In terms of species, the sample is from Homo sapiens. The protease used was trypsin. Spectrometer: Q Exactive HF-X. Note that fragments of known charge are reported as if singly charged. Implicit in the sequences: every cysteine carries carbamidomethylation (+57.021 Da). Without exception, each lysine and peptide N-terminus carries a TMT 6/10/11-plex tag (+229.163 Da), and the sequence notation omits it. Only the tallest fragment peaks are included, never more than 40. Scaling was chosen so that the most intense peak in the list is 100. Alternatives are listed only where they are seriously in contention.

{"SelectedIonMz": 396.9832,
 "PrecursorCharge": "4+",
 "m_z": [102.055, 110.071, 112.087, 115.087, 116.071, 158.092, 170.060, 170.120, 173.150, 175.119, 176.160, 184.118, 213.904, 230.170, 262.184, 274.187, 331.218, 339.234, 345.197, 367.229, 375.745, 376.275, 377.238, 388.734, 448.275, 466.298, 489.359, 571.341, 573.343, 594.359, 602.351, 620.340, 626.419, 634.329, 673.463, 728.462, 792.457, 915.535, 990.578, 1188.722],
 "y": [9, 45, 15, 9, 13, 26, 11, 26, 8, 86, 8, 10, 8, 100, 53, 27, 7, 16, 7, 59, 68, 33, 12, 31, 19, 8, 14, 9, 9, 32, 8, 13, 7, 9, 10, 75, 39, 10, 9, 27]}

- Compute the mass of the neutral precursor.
  Take the m/z, subtract 1.00728, multiply what remains by 4, and you get 1583.904 Da.

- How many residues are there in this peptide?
  It has 9 residues.

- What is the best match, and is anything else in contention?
  HVETLEKDR (prob. 0.99)

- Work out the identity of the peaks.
  175.119 is y1; 990.578 is y6; 367.229 is b1; 184.118 is b1++; 466.298 is b2; 158.092 is y1-NH3; 339.234 is a1; 102.055 is imm(E); 110.071 is imm(H); 112.087 is imm(R-NH3); 230.170 is whole tag

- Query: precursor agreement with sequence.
  The error is 0.0 ppm relative to the theoretical m/z of 396.9832.

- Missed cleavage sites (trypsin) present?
  The number of missed sites is 1: after K7.

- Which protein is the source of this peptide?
  Interleukin-36 alpha (IL36A, Q9UHA7), residues 51 to 59.